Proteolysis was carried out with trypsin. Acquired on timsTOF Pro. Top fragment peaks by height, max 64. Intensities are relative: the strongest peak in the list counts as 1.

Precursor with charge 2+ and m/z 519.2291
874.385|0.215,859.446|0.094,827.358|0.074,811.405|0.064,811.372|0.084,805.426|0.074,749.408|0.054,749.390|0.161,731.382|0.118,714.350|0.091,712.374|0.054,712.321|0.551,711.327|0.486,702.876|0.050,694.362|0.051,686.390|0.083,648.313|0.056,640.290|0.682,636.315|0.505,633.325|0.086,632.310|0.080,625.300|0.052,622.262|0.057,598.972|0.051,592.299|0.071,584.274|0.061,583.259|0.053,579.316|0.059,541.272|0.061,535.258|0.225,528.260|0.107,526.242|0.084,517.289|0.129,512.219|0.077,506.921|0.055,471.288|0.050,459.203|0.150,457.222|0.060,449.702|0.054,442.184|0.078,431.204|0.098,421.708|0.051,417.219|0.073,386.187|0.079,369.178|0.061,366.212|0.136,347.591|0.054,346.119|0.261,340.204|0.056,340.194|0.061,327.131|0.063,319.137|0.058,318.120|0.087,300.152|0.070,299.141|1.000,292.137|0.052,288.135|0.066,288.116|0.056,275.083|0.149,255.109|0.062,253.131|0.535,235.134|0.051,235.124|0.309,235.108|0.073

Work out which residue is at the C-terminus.
Residue: histidine (H).

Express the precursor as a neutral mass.
1036.444 Da, calculated as (m/z − 1.00728) × 2.

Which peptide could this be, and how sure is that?
YYAGGC(cam)LPH
P(correct): 99%

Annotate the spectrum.
253.131: y2, 275.083: internal GGC(cam), 292.137: y5^2+, 299.141: a2, 327.131: b2, 346.119: internal AGGC(cam), 366.212: y3, 512.219: b5, 526.242: y4, 583.259: y5, 640.290: y6, 711.327: y7, 874.385: y8